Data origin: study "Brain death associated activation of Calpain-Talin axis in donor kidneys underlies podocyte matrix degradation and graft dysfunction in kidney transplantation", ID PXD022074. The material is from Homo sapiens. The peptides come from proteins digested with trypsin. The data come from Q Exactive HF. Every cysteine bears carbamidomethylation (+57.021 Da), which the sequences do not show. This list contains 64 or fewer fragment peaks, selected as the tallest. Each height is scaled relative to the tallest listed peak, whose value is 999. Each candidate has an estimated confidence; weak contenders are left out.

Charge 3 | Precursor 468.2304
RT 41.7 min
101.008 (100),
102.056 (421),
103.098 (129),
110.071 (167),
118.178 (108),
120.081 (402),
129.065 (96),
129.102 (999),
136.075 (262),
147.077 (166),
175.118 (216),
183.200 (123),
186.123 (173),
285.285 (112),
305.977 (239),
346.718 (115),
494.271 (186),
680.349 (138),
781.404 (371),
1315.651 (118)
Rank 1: SSDFGKTWGVYR
Assignment confidence: probable, 90%
Other possibilities: nothing close
Modified residues: none
Elemental formula: C64H91N17O19
Precursor error: +1.2 ppm
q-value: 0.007
Protein: Laminin subunit beta-1 (LAMB1, P07942)
Protein positions: 153-164
Interpreted peaks: y1 (175.118), y4 (494.271), y5 (680.349), y6 (781.404), y11 (1315.651), a2 (147.077), int(GK) (186.123), imm F (120.081), imm Y (136.075)